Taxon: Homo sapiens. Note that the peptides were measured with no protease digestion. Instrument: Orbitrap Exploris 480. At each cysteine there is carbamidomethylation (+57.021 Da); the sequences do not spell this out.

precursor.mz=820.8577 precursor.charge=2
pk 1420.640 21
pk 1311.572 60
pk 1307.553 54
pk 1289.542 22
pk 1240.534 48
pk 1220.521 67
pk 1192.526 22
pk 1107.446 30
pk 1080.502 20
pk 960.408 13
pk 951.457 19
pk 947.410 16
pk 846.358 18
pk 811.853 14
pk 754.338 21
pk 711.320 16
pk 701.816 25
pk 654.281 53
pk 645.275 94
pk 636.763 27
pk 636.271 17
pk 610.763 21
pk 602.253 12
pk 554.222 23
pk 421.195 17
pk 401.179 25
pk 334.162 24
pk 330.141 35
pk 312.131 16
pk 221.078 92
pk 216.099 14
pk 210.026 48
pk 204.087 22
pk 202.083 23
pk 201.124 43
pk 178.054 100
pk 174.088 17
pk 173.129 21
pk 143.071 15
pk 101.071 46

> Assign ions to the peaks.
645.275: b11-H2O++, 221.078: y2, 1220.521: b10, 1311.572: y11, 1307.553: b11, 654.281: b11++, 1240.534: y10, 101.071: immonium Q, 201.124: internal-LS, 330.141: b3, 401.179: b4, 701.816: b12-H2O++, 334.162: y3, 554.222: b9++, 202.083: b2, 1289.542: b11-H2O, 1192.526: a10, 754.338: b13++, 610.763: b10++, 1420.640: b12, 173.129: internal-LS-CO, 1080.502: y9, 951.457: y8, 846.358: b7, 421.195: y4, 174.088: a2, 947.410: b8, 711.320: y12-H2O++, 312.131: b3-H2O, 811.853: prec-H2O++, 216.099: internal-SQ, 602.253: b10-NH3++

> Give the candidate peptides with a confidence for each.
- NSQACERTCLSLSD: near certain, 99%